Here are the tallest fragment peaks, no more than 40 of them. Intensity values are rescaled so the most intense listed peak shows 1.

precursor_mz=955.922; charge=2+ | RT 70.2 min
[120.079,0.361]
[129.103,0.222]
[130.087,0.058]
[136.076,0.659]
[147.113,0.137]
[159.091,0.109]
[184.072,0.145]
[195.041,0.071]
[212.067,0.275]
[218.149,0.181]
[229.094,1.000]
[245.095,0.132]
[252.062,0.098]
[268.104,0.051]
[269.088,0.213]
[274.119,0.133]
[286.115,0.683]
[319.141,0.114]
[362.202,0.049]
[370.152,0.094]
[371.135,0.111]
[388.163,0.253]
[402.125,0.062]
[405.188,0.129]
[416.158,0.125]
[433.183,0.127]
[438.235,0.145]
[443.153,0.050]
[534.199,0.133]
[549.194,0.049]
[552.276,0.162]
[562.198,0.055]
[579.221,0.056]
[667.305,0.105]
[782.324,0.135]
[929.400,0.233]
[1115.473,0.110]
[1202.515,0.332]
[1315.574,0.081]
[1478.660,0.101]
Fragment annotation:
147.113,y1
218.149,y2
438.235,y4
552.276,y5
667.305,y6
782.324,y7
929.400,y8
1115.473,y9
1202.515,y10
1478.660,y12
229.094,b2
286.115,b3
433.183,b4
129.103,y1-H2O
130.087,y1-NH3
212.067,b2-NH3
268.104,b3-H2O
269.088,b3-NH3
416.158,b4-NH3
579.221,b5-NH3
405.188,a4
274.119,internal SW
319.141,internal NGF
402.125,internal DDNG
120.079,F immonium
136.076,Y immonium
159.091,W immonium
Best hit: NNGFYISWFDDNGYAK (confident)
Modifications: none
Molecular formula: C89H115N21O27
Theoretical neutral mass: 1909.8271 Da
Cleavages seen: 12 of 15
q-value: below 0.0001
Measured neutral mass: 1909.829 Da
Order not fixed by the main ion series: Y5-I6, G13-Y14

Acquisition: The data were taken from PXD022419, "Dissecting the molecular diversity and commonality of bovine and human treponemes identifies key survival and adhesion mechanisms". Recorded for this sample: material: cell pellet. For digestion, trypsin was used. Acquisition was done on Q Exactive.